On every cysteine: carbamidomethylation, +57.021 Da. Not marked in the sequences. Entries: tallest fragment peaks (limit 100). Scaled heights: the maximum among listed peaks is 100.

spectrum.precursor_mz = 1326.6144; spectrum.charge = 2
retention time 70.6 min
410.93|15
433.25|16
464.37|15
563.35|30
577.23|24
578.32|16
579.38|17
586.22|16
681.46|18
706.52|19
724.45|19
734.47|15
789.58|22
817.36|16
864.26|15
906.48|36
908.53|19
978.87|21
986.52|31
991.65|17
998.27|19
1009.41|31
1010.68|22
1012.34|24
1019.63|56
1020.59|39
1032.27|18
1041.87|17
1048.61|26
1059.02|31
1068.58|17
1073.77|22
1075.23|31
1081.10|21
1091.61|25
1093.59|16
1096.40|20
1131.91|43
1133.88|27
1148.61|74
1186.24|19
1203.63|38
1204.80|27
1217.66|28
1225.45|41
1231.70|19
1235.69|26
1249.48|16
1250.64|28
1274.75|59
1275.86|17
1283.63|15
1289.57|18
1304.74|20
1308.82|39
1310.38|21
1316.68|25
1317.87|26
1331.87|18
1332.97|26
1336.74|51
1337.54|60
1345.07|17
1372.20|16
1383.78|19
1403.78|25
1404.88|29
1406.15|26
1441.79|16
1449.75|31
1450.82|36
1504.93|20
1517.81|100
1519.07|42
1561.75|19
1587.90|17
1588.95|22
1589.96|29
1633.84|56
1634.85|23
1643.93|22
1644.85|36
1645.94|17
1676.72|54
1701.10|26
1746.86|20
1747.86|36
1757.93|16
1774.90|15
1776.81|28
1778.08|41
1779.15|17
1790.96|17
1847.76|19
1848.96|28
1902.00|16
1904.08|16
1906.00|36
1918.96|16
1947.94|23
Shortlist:
* ALGFDDDQFGHISTGGGASLELMEGK: 0.99
Modified residues: none
Molecular formula: C114H174N30O41S
Calculated monoisotopic mass: 2651.2173 Da
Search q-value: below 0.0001
Order not fixed by the main ion series: A1-D5, G10-H11, G16-A18, S19-L20, M23-K26
Ion assignments: 464.37 (y_4+) | 577.23 (y_5+) | 706.52 (y_6+) | 734.47 (b_7+) | 906.48 (y_8+) | 1009.41 (b_9+) | 1075.23 (y_21++) | 1091.61 (y_11+) | 1148.61 (y_12+) | 1203.63 (b_11+) | 1204.80 (b_11+ M+1) | 1316.68 (b_12+) | 1317.87 (prec-H2O++) | 1336.74 (y_14+) | 1403.78 (b_13+) | 1449.75 (y_15+) | 1561.75 (b_15+) | 1643.93 (y_17+) | 1746.86 (b_18+) | 1790.96 (y_18+) | 1918.96 (y_19+)

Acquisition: Sample: Cutibacterium granulosum DSM 20700. enzyme=trypsin. Run on Orbitrap Fusion Lumos, fragmented with CID. Expect fragment mass errors of up to 0.5 m/z.